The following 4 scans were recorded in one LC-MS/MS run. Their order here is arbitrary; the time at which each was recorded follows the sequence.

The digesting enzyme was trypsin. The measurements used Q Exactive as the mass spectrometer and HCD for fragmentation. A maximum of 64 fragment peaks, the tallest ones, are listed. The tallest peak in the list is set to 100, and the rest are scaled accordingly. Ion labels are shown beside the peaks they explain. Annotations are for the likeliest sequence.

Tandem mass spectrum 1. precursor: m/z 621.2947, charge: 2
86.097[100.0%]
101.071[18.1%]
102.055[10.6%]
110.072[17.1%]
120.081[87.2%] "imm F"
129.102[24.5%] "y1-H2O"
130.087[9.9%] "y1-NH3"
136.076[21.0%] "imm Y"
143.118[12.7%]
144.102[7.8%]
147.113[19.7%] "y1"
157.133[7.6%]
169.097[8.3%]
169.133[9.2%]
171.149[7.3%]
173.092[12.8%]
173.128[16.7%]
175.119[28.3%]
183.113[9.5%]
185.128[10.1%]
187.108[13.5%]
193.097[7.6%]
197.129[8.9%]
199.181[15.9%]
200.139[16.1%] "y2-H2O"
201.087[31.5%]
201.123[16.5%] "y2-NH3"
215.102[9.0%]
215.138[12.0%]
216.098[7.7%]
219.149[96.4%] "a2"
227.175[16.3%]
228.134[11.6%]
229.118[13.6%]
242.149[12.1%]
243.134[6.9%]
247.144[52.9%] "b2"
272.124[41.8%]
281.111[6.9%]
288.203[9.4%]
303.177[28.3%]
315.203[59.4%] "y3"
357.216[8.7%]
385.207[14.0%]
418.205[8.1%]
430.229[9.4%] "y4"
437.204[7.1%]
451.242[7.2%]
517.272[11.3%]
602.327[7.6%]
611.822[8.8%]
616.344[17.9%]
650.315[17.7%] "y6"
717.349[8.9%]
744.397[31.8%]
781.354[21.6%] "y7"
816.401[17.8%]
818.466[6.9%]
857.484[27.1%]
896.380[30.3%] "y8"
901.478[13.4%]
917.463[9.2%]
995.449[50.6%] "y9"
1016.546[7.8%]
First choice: FVVDMGYDPAK
Estimated confidence: firm, 99%
RT (min): 137.9

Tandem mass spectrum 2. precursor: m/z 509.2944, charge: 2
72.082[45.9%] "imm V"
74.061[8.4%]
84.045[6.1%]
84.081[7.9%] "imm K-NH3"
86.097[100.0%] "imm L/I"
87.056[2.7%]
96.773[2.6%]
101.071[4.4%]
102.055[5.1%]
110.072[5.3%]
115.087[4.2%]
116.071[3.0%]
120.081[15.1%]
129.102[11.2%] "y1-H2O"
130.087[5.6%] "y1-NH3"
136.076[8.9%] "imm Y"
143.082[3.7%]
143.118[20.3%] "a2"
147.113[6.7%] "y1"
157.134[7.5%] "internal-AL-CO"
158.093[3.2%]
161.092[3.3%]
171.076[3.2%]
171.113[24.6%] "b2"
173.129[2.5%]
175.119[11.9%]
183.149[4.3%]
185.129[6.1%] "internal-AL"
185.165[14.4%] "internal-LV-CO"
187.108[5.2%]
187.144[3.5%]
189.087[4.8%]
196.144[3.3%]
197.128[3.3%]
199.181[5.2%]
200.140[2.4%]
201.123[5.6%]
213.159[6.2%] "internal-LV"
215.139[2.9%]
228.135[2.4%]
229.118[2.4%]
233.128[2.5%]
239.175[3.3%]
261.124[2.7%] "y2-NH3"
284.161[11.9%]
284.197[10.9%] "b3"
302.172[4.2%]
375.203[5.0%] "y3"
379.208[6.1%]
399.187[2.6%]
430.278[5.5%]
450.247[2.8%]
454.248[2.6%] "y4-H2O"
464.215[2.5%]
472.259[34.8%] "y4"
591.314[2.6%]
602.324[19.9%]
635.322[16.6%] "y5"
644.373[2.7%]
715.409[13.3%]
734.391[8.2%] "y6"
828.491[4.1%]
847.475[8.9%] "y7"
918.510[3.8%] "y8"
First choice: VALVYPPMK
Estimated confidence: firm, 99%
RT (min): 122.5

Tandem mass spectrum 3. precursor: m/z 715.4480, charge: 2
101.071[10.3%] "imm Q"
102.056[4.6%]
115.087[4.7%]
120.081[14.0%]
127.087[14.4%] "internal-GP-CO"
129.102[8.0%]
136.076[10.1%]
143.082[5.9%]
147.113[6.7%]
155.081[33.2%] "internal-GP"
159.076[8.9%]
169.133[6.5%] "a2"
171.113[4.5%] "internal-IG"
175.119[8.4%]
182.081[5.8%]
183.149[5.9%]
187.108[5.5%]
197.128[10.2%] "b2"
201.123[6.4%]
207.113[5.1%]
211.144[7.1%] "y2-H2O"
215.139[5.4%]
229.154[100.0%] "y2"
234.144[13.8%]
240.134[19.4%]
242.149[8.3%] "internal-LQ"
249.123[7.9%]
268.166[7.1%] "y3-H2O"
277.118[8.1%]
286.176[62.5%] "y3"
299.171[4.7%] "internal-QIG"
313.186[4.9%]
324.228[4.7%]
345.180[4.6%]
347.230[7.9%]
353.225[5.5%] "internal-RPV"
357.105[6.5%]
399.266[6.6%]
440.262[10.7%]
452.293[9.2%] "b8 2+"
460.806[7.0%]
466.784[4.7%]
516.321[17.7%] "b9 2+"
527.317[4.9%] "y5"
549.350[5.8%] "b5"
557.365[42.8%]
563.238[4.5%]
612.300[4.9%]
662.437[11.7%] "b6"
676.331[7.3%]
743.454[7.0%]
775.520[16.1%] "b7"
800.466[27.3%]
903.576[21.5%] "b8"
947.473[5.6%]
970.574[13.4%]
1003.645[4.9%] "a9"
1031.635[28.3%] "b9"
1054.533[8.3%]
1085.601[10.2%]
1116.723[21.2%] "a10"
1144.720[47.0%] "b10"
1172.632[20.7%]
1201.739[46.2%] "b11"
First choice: VPRPVLLQQIGPL
Estimated confidence: firm, 99%
RT (min): 184.3

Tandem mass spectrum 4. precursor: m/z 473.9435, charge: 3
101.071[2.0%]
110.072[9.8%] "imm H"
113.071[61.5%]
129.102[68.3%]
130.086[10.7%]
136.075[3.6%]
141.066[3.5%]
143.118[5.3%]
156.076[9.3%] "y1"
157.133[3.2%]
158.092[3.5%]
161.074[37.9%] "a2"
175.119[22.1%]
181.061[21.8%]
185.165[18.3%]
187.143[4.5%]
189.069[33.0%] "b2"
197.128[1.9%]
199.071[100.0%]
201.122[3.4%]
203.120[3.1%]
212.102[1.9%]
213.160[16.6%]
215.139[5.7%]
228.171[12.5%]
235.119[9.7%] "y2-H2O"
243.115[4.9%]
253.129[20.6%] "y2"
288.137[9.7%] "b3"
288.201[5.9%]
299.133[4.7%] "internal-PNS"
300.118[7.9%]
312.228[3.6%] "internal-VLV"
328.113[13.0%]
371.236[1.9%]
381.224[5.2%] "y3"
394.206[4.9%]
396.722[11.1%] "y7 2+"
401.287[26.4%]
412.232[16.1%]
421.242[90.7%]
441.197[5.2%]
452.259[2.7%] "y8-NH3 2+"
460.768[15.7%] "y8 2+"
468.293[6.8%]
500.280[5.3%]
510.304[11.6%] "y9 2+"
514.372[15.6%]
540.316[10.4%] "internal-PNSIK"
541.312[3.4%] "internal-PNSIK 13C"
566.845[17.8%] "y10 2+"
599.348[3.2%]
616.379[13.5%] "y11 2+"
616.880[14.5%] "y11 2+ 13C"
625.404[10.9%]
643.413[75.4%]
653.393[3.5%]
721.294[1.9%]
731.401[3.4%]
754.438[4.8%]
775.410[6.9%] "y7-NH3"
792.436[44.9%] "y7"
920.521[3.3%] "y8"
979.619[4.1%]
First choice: GMVLVKPNSIKPH
Estimated confidence: firm, 99%
RT (min): 86.9